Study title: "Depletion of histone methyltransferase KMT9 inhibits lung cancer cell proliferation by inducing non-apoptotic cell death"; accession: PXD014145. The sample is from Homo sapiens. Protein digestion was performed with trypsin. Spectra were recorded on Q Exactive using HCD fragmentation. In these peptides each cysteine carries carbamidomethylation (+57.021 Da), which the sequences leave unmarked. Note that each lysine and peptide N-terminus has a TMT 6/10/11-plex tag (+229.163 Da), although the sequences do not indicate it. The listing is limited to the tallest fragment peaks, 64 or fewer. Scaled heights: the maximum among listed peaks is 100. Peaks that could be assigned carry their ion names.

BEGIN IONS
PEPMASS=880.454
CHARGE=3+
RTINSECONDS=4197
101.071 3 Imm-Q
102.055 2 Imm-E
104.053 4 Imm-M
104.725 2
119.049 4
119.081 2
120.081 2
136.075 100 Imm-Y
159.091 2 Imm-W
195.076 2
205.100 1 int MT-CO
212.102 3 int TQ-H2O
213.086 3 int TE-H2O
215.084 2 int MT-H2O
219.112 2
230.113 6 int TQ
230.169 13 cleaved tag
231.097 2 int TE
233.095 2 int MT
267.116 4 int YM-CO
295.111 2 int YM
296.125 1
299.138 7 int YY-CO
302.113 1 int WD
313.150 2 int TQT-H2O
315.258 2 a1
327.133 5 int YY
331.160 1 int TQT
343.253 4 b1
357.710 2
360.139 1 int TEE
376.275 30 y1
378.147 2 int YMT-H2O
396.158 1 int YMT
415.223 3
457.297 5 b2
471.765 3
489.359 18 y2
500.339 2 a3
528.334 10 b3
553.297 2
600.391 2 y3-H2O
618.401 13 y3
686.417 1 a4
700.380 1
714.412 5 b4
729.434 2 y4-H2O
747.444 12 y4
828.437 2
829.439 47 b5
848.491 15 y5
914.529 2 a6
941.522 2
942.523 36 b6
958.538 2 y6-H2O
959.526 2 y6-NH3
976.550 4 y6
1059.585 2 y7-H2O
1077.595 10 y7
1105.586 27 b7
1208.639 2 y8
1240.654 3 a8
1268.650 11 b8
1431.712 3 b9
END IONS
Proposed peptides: {"INAWDLYYYMTQTEELK": "99%"}
Mods: only the fixed ones
Bond coverage: 16 of 16
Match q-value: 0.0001
Protein: Neurolysin, mitochondrial (NLN, Q9BYT8)
Protein positions: 356-372
Observed mass: 2638.340 Da
Residues the ladder does not order: none